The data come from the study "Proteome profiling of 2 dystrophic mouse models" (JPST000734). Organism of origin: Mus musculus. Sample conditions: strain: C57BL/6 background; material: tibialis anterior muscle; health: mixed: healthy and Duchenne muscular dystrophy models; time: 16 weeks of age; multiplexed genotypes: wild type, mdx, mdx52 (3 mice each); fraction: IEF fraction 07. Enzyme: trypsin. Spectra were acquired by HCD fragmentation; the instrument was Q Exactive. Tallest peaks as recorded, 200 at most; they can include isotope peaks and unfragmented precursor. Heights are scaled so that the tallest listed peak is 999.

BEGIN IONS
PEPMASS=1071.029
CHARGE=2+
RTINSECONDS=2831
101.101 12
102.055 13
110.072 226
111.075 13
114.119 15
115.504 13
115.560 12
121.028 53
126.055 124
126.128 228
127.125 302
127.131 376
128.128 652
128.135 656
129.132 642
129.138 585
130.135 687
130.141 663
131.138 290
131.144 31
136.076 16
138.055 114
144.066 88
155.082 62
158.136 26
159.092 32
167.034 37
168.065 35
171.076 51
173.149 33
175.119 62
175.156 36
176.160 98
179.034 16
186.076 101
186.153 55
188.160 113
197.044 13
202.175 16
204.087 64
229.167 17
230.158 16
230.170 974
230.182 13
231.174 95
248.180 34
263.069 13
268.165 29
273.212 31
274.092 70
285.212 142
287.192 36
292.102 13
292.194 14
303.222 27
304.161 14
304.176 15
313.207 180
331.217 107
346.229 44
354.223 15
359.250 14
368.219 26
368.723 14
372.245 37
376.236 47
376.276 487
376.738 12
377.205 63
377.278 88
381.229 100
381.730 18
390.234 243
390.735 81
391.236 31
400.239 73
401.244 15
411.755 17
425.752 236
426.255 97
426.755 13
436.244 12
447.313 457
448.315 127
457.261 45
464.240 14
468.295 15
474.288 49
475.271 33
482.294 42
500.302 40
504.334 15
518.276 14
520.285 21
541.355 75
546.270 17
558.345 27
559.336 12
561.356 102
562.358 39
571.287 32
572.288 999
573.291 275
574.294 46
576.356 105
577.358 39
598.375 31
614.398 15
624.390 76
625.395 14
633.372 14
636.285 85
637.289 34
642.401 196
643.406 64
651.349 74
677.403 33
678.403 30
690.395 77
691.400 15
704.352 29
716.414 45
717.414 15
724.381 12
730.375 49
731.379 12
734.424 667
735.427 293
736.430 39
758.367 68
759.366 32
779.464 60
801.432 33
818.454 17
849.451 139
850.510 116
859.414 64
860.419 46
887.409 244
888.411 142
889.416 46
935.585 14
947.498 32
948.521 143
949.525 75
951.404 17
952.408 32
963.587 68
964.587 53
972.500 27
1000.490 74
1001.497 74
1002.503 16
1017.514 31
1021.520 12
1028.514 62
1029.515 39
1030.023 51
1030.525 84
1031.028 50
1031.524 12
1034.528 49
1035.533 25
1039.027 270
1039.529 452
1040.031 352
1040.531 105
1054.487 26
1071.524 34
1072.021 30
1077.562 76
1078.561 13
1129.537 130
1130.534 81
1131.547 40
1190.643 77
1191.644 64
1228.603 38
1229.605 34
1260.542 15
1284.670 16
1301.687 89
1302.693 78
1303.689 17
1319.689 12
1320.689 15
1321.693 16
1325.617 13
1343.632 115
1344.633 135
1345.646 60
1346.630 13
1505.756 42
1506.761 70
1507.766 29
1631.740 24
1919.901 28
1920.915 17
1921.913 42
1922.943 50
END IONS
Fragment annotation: 376.28: y1 +K[TMT6plex]; 447.31: y2 +A; 576.36: y3 +E; 677.40: y4 +T; 734.42: y5 +G; 849.45: y6 +N[Deamidated]; 948.52: y7 +V; 1077.56: y8 +E; 1190.64: y9 +L; 1319.69: y10 +E; 1505.76: y11 +W; 377.21: b1 +[TMT6plex]-M[Oxidation]; 464.24: b2 +S; 636.29: b4 +GD; 951.40: b6 +WE; 359.25: y1-NH3; 558.35: y3-H2O; 716.41: y5-H2O; 1301.69: y10-H2O; 400.24: b2-CH4SO; 457.26: b3-CH4SO; 572.29: b4-CH4SO; 758.37: b5-CH4SO; 887.41: b6-CH4SO; 1000.49: b7-CH4SO; 1129.54: b8-CH4SO; 1228.60: b9-CH4SO; 1343.63: b10-CH4SO; 436.24: a2; 1039.03: prec-CH4SO^2; 102.06: immonium E; 159.09: immonium W; 230.17: whole tag; 126.13: tag reporter; 127.13: tag reporter; 127.13: tag reporter; 128.13: tag reporter; 128.14: tag reporter; 129.13: tag reporter; 129.14: tag reporter; 130.14: tag reporter; 130.14: tag reporter; 131.14: tag reporter; 131.14: tag reporter; 231.17: whole tag+i; 377.28: y1+i; 401.24: b2-CH4SO+i; 448.32: y2+i; 573.29: b4-CH4SO+i; 574.29: b4-CH4SO+2i; 577.36: y3+i; 637.29: b4+i; 717.41: y5-H2O+i; 735.43: y5+i; 736.43: y5+2i; 759.37: b5-CH4SO+i; 888.41: b6-CH4SO+i; 889.42: b6-CH4SO+2i; 949.53: y7+i; 1001.50: b7-CH4SO+i; 1002.50: b7-CH4SO+2i; 1039.53: prec-CH4SO^2+i; 1040.03: prec-CH4SO^2+2i; 1040.53: prec-CH4SO^2+3i; 1078.56: y8+i; 1130.53: b8-CH4SO+i; 1131.55: b8-CH4SO+2i; 1191.64: y9+i; 1229.61: b9-CH4SO+i; 1302.69: y10-H2O+i; 1303.69: y10-H2O+2i; 1320.69: y10+i; 1321.69: y10+2i; 1344.63: b10-CH4SO+i; 1345.65: b10-CH4SO+2i; 1506.76: y11+i; 1507.77: y11+2i
First choice: [TMT6plex]-M[Oxidation]SGDWELEVN[Deamidated]GTEAK[TMT6plex], 99%
Mods: a TMT 6/10/11-plex tag on the N-terminus, oxidation on M1, deamidation on N10 and a TMT 6/10/11-plex tag on K15
Theoretical neutral mass: 2140.0400 Da
Share of listed intensity explained: 70%
Bonds covered: 13 of 14
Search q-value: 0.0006
Taxon: Mus musculus
Measured neutral mass: 2140.043 Da